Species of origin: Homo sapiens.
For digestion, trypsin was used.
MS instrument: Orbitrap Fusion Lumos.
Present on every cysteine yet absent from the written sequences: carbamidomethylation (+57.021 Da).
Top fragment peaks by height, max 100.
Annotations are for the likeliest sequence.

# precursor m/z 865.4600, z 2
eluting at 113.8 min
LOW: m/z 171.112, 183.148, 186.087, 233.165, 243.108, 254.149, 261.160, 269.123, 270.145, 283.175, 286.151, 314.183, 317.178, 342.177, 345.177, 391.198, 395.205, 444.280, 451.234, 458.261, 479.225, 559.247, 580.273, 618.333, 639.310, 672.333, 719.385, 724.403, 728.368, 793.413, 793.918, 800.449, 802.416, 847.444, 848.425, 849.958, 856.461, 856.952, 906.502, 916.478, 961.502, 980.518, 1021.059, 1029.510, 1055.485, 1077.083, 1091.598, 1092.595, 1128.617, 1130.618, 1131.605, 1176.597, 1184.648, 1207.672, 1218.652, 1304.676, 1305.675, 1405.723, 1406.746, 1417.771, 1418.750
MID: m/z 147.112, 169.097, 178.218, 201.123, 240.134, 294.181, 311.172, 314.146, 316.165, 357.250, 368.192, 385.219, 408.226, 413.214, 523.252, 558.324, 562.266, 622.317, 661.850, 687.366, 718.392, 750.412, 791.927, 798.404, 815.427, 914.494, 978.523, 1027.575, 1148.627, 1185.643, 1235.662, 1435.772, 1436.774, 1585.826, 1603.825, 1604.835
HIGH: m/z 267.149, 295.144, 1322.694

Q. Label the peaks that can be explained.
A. {"147.112": "y1", "294.181": "y2", "523.252": "y4", "622.317": "y5", "750.412": "y6", "978.523": "y8", "1091.598": "y9", "1148.627": "y10", "1235.662": "y11", "618.333": "y11 2+", "1435.772": "y13", "718.392": "y13 2+", "791.927": "y14 2+", "295.144": "b2", "408.226": "b3", "639.310": "b6", "1207.672": "b11", "1322.694": "b12", "661.850": "b12 2+", "391.198": "y3-NH3", "961.502": "y8-NH3", "1130.618": "y10-H2O", "1131.605": "y10-NH3", "1417.771": "y13-H2O", "1304.676": "b12-H2O", "1305.675": "b12-NH3", "267.149": "a2", "856.461": "precursor-H2O 2+", "856.952": "precursor-NH3 2+", "171.112": "int(GL)", "201.123": "int(LS)", "233.165": "int(FL-CO)", "261.160": "int(FL)", "345.177": "int(LSSG)", "1092.595": "y9 isotope", "1436.774": "y13 isotope"}

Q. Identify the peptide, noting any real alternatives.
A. FFLSSGLIDKVDNFK
Probability: 99%
Next best: none
Likely interfering peptide: AGGAGVPAFYTPTGYGTLVQEGGSPIK, charge 3, m/z 865.77; its peaks: b3 186.087, b5 314.146, y3 357.250, b6 413.214, y4 444.280, y6 558.324, y7 687.366, b9 728.368, y8 815.427, y9 914.494, y10 1027.575, y11 1128.617, y12 1185.643, y14 1405.723, y16 1603.825